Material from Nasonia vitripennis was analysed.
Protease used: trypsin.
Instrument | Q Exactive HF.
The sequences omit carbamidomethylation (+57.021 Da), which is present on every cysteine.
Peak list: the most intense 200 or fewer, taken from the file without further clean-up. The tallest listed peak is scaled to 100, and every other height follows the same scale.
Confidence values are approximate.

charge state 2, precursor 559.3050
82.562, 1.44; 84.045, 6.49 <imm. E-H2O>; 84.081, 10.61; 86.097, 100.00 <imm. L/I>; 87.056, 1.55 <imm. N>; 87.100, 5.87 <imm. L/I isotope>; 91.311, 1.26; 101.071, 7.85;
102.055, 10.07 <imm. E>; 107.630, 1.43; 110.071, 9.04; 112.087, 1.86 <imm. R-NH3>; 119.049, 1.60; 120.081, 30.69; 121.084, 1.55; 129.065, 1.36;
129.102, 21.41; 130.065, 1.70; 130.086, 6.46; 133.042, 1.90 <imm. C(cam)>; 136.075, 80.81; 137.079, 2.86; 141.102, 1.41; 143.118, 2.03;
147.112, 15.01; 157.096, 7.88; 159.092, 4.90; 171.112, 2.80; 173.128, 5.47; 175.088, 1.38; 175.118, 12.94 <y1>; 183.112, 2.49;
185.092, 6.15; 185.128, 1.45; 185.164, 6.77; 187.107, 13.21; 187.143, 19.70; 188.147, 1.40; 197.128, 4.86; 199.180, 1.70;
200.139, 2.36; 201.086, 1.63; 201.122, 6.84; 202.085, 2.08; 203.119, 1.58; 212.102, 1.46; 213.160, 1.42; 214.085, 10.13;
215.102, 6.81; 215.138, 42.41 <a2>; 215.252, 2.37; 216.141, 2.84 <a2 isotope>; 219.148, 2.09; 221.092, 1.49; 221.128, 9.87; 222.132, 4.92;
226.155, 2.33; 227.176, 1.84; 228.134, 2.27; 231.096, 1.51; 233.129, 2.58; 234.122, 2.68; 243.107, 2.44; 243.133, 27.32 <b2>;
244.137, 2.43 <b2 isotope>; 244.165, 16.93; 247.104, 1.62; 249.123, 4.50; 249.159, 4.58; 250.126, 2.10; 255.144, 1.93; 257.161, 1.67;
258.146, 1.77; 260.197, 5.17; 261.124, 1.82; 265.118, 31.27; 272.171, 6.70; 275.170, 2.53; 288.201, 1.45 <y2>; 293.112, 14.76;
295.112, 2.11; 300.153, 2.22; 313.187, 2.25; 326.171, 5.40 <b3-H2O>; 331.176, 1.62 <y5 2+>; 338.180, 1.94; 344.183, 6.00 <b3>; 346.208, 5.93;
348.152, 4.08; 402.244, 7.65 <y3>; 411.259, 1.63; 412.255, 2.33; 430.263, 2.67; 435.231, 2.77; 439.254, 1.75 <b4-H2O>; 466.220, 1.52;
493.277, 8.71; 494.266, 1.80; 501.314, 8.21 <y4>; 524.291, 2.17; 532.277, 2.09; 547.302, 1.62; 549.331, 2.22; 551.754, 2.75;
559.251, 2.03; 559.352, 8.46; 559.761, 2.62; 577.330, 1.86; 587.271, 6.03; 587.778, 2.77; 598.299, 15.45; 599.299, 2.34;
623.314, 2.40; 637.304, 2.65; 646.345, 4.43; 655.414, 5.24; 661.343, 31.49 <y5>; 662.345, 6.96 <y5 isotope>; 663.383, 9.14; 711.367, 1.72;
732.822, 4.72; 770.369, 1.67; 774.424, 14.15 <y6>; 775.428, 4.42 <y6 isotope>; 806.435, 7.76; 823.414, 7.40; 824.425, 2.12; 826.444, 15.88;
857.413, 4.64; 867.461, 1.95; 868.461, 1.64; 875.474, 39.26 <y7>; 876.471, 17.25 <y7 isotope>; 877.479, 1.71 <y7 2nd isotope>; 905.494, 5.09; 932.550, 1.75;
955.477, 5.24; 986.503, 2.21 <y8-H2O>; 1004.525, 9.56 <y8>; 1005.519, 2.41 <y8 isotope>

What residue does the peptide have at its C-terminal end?
The residue is arginine (R).

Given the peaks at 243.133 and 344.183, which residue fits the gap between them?
gap=101.050; residue=threonine (T); residue mass=101.048

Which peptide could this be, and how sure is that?
IETLCVNLR, 0.99
Probably mixed in: YEYGIFAQK, 2+, precursor 559.78. Ions: 147.112 y1, 275.170 y2, 293.112 b2, 346.208 y3, 493.277 y4, 663.383 y6, 826.444 y7